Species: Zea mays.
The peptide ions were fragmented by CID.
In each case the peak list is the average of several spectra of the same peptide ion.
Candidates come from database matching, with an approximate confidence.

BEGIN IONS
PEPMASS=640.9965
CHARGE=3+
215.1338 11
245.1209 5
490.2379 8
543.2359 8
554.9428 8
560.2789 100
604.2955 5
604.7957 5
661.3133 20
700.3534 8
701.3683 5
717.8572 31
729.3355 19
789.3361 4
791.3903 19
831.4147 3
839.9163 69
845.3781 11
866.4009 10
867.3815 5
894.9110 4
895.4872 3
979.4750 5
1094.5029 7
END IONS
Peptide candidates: {"EIPFLNIDLHSVHC[Carbamidomethyl]AR": "almost certain"}
Mods: carbamidomethylation on C14 | Share of listed intensity explained: 90% | Order taken from the database: E1-I2, S11-V12, H13-R16
What each peak is: 543.2359: y4, 729.3355: y6, 866.4009: y7, 979.4750: y8, 490.2379: y8++, 1094.5029: y9, 604.2955: y10++, 661.3133: y11++, 717.8572: y12++, 791.3903: y13++, 839.9163: y14++, 560.2789: y14+++, 215.1338: a2, 245.1209: internal PF, 700.3534: internal PFLNID, 604.7957: y10++ isotope, 701.3683: internal PFLNID isotope